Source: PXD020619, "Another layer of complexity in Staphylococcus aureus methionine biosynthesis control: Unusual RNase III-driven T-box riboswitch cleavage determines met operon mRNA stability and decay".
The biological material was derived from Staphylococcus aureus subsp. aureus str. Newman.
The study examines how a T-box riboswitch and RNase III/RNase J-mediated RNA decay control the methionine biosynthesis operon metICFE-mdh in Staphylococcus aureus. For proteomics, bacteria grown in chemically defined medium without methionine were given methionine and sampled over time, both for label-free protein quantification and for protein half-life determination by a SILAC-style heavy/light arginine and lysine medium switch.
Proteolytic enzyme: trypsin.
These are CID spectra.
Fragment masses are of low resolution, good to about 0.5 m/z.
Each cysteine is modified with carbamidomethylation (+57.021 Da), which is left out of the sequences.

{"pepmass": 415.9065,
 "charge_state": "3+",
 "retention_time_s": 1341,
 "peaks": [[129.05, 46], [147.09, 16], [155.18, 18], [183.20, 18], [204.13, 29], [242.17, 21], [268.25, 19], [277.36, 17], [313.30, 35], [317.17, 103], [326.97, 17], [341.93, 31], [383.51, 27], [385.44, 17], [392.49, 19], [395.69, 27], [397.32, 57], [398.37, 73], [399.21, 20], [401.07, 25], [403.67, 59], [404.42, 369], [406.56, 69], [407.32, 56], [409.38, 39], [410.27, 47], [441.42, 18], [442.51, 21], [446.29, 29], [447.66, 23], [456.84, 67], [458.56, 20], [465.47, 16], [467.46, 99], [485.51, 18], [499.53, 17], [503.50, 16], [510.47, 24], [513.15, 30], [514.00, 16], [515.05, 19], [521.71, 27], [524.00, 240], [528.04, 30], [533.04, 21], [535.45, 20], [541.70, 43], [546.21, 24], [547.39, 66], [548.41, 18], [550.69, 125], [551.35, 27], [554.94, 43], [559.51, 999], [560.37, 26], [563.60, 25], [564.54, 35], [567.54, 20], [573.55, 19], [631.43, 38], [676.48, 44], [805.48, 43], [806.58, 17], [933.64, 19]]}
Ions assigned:
| m/z | ion |
|---|---|
| 204.13 | y2 |
| 317.17 | y3 |
| 446.29 | y4 |
| 547.39 | y5 |
| 676.48 | y6 |
| 805.48 | y7 |
| 467.46 | y8 2+ |
| 524.00 | y9 2+ |
| 559.51 | y10 2+ |
| 313.30 | b3 |
| 550.69 | b10 2+ or y10-H2O 2+ |
| 548.41 | y5 isotope |
| 806.58 | y7 isotope |
Best hit: KAIKEETELGK
Certainty: confident, 99%
Modified residues: none; Formula: C54H96N14O19; Matched intensity: 50%; Protein match: Adenylate kinase (adk, P65201); Species: Staphylococcus aureus; Measured neutral mass: 1244.698 Da; Order taken from the database: G10-K11